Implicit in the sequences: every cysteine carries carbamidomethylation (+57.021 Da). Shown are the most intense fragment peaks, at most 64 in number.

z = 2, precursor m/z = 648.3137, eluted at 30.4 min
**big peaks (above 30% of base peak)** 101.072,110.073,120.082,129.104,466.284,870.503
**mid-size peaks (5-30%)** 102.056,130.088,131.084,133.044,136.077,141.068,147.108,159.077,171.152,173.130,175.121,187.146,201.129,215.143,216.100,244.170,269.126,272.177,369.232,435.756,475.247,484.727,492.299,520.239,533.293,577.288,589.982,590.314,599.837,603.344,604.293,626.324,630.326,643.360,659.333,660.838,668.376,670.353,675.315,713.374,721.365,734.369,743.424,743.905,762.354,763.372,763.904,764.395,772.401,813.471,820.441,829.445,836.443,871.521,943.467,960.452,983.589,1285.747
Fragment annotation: {"y1 +R": 175.121, "y5": 659.333, "y8 +SDV": 960.452, "imm. E": 102.056, "imm. H": 110.073, "imm. F": 120.082}
Putative peptide: STFSDVEAHFR [very low, 30%]

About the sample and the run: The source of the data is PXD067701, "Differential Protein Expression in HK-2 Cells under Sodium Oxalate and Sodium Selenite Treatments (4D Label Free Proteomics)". Sampled organism(s): Homo sapiens. Sample conditions: strain: HK-2; material: cells. The digesting enzyme was trypsin. Fragmentation by HCD; spectra measured on Q Exactive.